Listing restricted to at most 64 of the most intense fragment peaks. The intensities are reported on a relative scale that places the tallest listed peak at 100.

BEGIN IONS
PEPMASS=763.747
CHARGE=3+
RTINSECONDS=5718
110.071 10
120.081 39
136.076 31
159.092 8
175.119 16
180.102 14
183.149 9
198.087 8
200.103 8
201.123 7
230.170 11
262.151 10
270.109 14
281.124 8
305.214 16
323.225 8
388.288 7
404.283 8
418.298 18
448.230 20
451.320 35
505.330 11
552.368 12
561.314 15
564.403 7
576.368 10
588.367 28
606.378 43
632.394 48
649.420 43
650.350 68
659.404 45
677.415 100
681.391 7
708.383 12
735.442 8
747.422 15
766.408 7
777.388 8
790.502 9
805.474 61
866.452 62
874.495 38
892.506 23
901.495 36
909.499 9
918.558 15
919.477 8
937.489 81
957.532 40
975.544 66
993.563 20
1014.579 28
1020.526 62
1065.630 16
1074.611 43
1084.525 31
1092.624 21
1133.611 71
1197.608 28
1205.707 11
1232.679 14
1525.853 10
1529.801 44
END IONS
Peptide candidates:
1. [+304.2071]-LSTAQSTVLM[+15.9949]ATGFIWSR (0.99)
Modified residues: a TMTpro tag on the N-terminus and oxidation on M10
Backbone bonds with an ion: 16 of 17
Residues the ladder does not order: T12-G13
Peak identities: y1 175.119; y2 262.151; y3 448.230; y4 561.314; y5 708.383; y7 866.452; y8 937.489; y9 1084.525; y10 1197.608; b1 418.298; b2 505.330; b3 606.378; b4 677.415; b5 805.474; b6 892.506; b7 993.563; b8 1092.624; b9 1205.707; y8-H2O 919.477; y9-CH4SO 1020.526; y10-CH4SO 1133.611; y11-CH4SO 1232.679; b3-H2O 588.367; b4-H2O 659.404; b6-H2O 874.495; b7-H2O 975.544; b8-H2O 1074.611; a4 649.420; internal-AQ 200.103; internal-TV 201.123; imm. F 120.081; imm. W 159.092; cleaved tag 305.214

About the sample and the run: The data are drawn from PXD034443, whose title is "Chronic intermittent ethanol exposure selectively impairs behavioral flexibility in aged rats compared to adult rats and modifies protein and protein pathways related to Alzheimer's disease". The sample analysed here came from Rattus norvegicus. Peptides were produced with trypsin as the protease. The mass spectrometer used for acquisition was Q Exactive HF.